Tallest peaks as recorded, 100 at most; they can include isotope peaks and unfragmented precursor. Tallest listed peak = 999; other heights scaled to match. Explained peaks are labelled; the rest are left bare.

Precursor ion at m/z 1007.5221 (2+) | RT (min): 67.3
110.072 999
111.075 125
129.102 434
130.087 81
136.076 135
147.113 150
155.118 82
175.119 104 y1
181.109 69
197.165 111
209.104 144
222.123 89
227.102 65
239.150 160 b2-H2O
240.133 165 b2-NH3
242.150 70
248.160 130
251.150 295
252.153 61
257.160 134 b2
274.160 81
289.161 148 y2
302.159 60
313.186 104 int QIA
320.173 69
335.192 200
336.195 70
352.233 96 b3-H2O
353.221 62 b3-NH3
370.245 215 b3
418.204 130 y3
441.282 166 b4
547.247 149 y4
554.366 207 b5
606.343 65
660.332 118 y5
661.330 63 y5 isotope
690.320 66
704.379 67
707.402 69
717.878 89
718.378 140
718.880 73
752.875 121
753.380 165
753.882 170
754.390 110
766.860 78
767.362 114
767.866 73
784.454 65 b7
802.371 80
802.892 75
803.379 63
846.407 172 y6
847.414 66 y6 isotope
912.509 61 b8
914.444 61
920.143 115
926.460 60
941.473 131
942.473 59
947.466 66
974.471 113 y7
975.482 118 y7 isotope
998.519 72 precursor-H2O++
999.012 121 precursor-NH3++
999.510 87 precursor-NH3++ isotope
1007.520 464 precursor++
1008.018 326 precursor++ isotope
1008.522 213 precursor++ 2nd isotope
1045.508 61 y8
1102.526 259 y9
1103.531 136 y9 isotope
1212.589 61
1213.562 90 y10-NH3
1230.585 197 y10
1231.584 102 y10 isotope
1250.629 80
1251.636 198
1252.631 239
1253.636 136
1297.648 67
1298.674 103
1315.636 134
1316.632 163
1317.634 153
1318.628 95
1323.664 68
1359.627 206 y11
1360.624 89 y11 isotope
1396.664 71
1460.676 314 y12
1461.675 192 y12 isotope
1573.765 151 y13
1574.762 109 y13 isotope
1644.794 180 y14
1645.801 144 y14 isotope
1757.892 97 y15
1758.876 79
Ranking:
- KQIALTEQGAQWLEENR [99%]
Modified residues: none; Molecular formula: C87H140N26O29; Calculated mass: 2013.0280 Da; Intensity explained: 46%; Cleavages seen: 15 of 16; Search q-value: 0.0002; Precursor neutral mass: 2013.030 Da

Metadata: Proteins were subjected to digestion with trypsin. Instrument used: Q Exactive HF. Fragmentation used: HCD.